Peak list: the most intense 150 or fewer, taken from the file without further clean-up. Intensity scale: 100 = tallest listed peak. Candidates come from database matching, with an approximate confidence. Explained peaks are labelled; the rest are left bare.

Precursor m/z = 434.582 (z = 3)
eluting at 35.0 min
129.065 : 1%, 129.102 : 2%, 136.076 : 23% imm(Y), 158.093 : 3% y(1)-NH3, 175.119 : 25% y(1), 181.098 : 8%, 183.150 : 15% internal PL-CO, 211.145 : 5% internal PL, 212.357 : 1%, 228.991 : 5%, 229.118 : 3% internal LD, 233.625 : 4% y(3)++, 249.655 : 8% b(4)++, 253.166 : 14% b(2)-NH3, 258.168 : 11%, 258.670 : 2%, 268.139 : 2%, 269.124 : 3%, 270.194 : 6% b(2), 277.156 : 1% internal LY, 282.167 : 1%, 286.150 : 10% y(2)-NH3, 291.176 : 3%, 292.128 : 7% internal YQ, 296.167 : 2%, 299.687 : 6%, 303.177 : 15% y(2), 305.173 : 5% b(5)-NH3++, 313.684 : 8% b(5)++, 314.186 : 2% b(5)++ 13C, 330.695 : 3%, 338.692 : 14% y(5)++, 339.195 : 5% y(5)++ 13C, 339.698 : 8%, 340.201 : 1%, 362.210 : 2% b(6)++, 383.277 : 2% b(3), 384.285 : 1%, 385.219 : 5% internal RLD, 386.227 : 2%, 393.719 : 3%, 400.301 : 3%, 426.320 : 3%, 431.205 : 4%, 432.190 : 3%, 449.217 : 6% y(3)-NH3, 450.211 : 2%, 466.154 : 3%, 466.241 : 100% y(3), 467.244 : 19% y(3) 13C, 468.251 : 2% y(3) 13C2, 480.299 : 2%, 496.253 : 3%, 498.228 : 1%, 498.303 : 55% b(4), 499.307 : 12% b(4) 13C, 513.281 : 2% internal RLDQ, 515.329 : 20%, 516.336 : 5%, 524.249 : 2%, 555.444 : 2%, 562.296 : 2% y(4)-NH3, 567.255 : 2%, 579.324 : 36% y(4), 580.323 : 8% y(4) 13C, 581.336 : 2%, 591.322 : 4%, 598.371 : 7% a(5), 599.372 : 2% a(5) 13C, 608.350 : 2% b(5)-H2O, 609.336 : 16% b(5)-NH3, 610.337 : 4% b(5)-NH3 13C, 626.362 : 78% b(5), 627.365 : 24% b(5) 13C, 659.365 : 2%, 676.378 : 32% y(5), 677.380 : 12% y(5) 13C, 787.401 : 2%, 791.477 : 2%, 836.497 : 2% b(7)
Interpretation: LRLDQPLYQR 99%
Formula: C58H96N18O16
Intensity explained: 82%
Cleavages seen: 8 of 9
Observed mass: 1300.724 Da

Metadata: Sample conditions: organism: Metallosphaera javensis; material: whole cells; treatment: none (host monoculture). Proteolytic enzyme: trypsin. The instrument was Orbitrap Exploris 480, and the fragmentation method was HCD.